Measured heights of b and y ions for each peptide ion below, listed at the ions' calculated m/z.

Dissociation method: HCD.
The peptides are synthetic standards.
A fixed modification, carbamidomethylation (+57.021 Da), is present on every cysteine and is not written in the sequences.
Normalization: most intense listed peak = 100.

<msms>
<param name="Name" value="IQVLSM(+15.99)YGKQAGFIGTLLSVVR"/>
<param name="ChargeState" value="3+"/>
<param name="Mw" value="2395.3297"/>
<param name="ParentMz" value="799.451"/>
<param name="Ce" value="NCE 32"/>
<mz_values>175.119 242.150 274.187 341.218 460.288 573.372 686.456 688.370 720.371 787.504 844.525 957.609 1028.567 1078.101 1161.699 1232.736 1360.795</mz_values>
<intensity_values>19 75 8 40 18 29 14 7 8 13 100 27 11 14 32 18 14</intensity_values>
<assignment>"y(1)" "b(2)" "y(2)" "b(3)" "y(4)" "y(5)" "y(6)" "b(6)" "b(13)(2+)" "y(7)" "y(8)" "y(9)" "y(19)(2+)" "y(20)(2+)" "y(11)" "y(12)" "y(13)"</assignment>
</msms>

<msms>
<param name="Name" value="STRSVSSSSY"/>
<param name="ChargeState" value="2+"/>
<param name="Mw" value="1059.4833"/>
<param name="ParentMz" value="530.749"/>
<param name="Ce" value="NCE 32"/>
<mz_values>182.081 269.113 345.188 432.220 618.321 705.353 792.385 879.417</mz_values>
<intensity_values>100 63 6 5 20 26 57 60</intensity_values>
<assignment>"y(1)" "y(2)" "b(3)" "b(4)" "b(6)" "b(7)" "b(8)" "b(9)"</assignment>
</msms>

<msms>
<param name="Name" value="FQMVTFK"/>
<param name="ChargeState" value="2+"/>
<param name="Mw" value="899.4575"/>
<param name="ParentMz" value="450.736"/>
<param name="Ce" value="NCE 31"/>
<mz_values>147.113 276.134 294.181 395.229 407.175 494.297 625.338 753.396</mz_values>
<intensity_values>38 43 25 45 5 23 100 29</intensity_values>
<assignment>"y(1)" "b(2)" "y(2)" "y(3)" "b(3)" "y(4)" "y(5)" "y(6)"</assignment>
</msms>

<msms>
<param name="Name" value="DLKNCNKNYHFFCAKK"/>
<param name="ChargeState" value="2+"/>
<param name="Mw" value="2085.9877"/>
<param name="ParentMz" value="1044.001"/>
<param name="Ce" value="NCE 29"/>
<mz_values>471.256 506.276 653.344 800.412 865.898 906.901 929.946 937.471 970.948 986.488</mz_values>
<intensity_values>24 39 31 28 44 43 45 34 100 62</intensity_values>
<assignment>"b(4)" "y(4)" "y(5)" "y(6)" "y(13)(2+)" "b(14)(2+)" "y(14)(2+)" "y(7)" "b(15)(2+)" "y(15)(2+)"</assignment>
</msms>

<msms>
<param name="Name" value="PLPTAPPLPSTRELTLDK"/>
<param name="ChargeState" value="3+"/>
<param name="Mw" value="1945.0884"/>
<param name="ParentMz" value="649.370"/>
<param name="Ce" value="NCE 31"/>
<mz_values>147.113 211.144 262.140 295.181 308.197 375.224 409.245 476.271 480.282 577.334 580.320 589.356 636.862 685.388 733.914 769.433 819.957 868.483 900.499 925.025 1159.632 1369.769 1466.821</mz_values>
<intensity_values>10 20 5 1 5 2 1 2 3 3 5 1 1 13 100 31 12 41 2 2 9 5 3</intensity_values>
<assignment>"y(1)" "b(2)" "y(2)" "y(5)(2+)" "b(3)" "y(3)" "b(4)" "y(4)" "b(5)" "b(6)" "y(10)(2+)" "y(5)" "y(11)(2+)" "y(12)(2+)" "y(13)(2+)" "y(14)(2+)" "y(15)(2+)" "y(16)(2+)" "b(17)(2+)" "y(17)(2+)" "y(10)" "y(12)" "y(13)"</assignment>
</msms>

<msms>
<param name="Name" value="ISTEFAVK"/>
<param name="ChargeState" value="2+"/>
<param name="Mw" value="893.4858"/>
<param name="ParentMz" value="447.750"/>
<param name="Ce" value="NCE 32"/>
<mz_values>147.113 201.123 246.181 317.218 464.287 593.329 694.377 781.409</mz_values>
<intensity_values>42 37 16 13 21 8 41 100</intensity_values>
<assignment>"y(1)" "b(2)" "y(2)" "y(3)" "y(4)" "y(5)" "y(6)" "y(7)"</assignment>
</msms>

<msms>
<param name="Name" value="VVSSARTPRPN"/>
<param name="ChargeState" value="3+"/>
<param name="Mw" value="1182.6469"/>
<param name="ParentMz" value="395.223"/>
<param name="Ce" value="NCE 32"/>
<mz_values>199.144 230.114 370.712 406.230 449.746 483.267 493.262 542.797 584.315</mz_values>
<intensity_values>5 14 1 3 5 11 100 44 7</intensity_values>
<assignment>"b(2)" "y(2)" "y(6)(2+)" "y(7)(2+)" "y(8)(2+)" "y(4)" "y(9)(2+)" "y(10)(2+)" "y(5)"</assignment>
</msms>

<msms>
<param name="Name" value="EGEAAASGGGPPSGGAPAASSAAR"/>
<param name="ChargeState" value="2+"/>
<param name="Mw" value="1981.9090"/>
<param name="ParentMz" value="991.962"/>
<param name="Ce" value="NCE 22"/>
<mz_values>175.119 246.156 404.225 458.188 491.257 529.225 562.294 598.805 616.257 673.279 727.853 730.384 763.371 787.322 798.890 801.421 834.408 858.443 898.930 915.464 1099.549 1196.602 1310.645 1367.666 1454.698 1525.735</mz_values>
<intensity_values>17 17 14 12 33 25 20 35 32 17 20 100 40 62 25 14 23 18 15 23 27 100 30 58 50 24</intensity_values>
<assignment>"y(1)" "y(2)" "y(4)" "b(5)" "y(5)" "b(6)" "y(6)" "y(14)(2+)" "b(7)" "b(8)" "y(18)(2+)" "y(8)" "y(19)(2+)" "b(10)" "y(20)(2+)" "y(9)" "y(21)(2+)" "y(10)" "y(22)(2+)" "y(11)" "y(13)" "y(14)" "y(16)" "y(17)" "y(18)" "y(19)"</assignment>
</msms>

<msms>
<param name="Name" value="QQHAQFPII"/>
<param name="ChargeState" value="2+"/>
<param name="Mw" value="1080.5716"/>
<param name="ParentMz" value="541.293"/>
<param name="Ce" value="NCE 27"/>
<mz_values>132.102 245.186 342.239 370.677 419.204 465.220 593.279 740.347 950.484</mz_values>
<intensity_values>32 11 38 32 96 7 17 100 22</intensity_values>
<assignment>"y(1)" "y(2)" "y(3)" "b(6)(2+)" "b(7)(2+)" "b(4)" "b(5)" "b(6)" "b(8)"</assignment>
</msms>

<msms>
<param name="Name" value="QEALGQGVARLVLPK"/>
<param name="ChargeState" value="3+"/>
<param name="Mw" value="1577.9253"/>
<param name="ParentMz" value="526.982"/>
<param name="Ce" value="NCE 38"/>
<mz_values>147.113 244.166 258.108 329.146 357.250 398.774 448.308 456.318 476.819 505.773 540.848 562.315 569.359 625.901 661.419 716.917 725.503 725.941 796.540 952.630 1080.689 1137.710</mz_values>
<intensity_values>20 100 7 5 11 1 1 1 7 1 3 1 32 7 5 2 2 1 6 12 1 4</intensity_values>
<assignment>"y(1)" "y(2)" "b(2)" "b(3)" "y(3)" "y(7)(2+)" "y(8)(2+)" "y(4)" "y(9)(2+)" "b(10)(2+)" "y(10)(2+)" "b(11)(2+)" "y(11)(2+)" "y(12)(2+)" "y(13)(2+)" "b(14)(2+)" "y(6)" "y(14)(2+)" "y(7)" "y(9)" "y(10)" "y(11)"</assignment>
</msms>

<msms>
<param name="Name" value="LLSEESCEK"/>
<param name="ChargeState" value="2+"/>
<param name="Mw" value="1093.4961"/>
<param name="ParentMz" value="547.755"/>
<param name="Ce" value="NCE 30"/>
<mz_values>147.113 227.175 314.207 523.218 652.261 781.303 868.335 981.419</mz_values>
<intensity_values>14 24 5 10 15 11 100 14</intensity_values>
<assignment>"y(1)" "b(2)" "b(3)" "y(4)" "y(5)" "y(6)" "y(7)" "y(8)"</assignment>
</msms>

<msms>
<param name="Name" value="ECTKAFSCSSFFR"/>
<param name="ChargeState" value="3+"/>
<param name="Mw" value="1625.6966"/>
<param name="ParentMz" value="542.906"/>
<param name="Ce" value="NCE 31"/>
<mz_values>175.119 235.132 278.648 290.081 322.187 402.179 445.695 469.256 519.223 519.229 554.748 556.288 590.260 618.795 643.320 669.319 737.329 749.334 803.350 824.361 890.383 1037.451 1108.488</mz_values>
<intensity_values>19 2 1 5 15 7 1 32 2 2 1 56 2 10 100 22 2 5 28 1 12 6 9</intensity_values>
<assignment>"y(1)" "y(3)(2+)" "y(4)(2+)" "b(2)" "y(2)" "y(6)(2+)" "y(7)(2+)" "y(3)" "b(4)" "y(8)(2+)" "y(9)(2+)" "y(4)" "b(5)" "y(10)(2+)" "y(5)" "y(11)(2+)" "b(6)" "y(12)(2+)" "y(6)" "b(7)" "y(7)" "y(8)" "y(9)"</assignment>
</msms>

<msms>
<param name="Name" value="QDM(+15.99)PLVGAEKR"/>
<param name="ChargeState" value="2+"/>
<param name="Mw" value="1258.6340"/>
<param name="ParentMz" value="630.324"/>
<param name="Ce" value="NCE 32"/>
<mz_values>175.119 244.093 303.214 391.128 432.257 435.264 488.181 503.294 508.781 560.315 566.295 601.265 659.383 772.468 869.520 1016.556</mz_values>
<intensity_values>19 18 29 20 5 22 2 4 16 90 6 4 48 13 100 7</intensity_values>
<assignment>"y(1)" "b(2)" "y(2)" "b(3)" "y(3)" "y(8)(2+)" "b(4)" "y(4)" "y(9)(2+)" "y(5)" "y(10)(2+)" "b(5)" "y(6)" "y(7)" "y(8)" "y(9)"</assignment>
</msms>